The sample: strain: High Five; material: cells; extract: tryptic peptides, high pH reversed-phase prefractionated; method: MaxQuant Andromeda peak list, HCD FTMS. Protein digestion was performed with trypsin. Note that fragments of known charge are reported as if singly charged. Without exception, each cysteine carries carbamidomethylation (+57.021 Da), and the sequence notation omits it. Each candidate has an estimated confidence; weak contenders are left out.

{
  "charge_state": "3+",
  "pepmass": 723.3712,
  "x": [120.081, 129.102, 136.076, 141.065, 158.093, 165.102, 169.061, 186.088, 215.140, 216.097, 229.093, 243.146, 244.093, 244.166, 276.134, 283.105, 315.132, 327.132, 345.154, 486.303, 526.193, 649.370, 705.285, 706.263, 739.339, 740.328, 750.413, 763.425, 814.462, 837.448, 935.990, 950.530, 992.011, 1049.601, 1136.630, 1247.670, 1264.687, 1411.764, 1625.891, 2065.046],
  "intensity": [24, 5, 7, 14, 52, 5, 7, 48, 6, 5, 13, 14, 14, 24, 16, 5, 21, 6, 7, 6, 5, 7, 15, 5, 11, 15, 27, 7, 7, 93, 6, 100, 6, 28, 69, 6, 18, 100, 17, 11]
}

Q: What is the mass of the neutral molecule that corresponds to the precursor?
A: Take the m/z, subtract 1.00728, multiply what remains by 3, and you get 2167.092 Da.

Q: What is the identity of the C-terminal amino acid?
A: That is lysine (K).

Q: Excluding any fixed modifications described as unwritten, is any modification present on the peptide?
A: No.

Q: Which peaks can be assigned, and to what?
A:
244.166 y2+
486.303 y4+
649.370 y5+
750.413 y6+
837.448 y7+
950.530 y8+
1049.601 y9+
1136.630 y10+
1264.687 y11+
1411.764 y12+
1625.891 y14+
992.011 y17++
186.088 b2+
129.102 y1-H2O+
1247.670 y11-NH3+
169.061 b2-NH3+
283.105 b3-NH3+
526.193 b5-NH3+
739.339 b7-H2O+
740.328 b7-NH3+
158.093 a2+
215.140 int(TI)
216.097 int(QS)
229.093 int(NN)
243.146 int(NK)
244.093 int(NE)
276.134 int(FQ)
120.081 imm. F
136.076 imm. Y

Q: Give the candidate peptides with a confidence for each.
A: NANNETIFQSVLSTYNKPK
How sure: firm
Not ruled out: none close

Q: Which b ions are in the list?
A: b2.

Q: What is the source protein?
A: Non-lysosomal glucosylceramidase (LOC113497787, A0A7E5VY89, Trichoplusia ni), residues 128 to 146.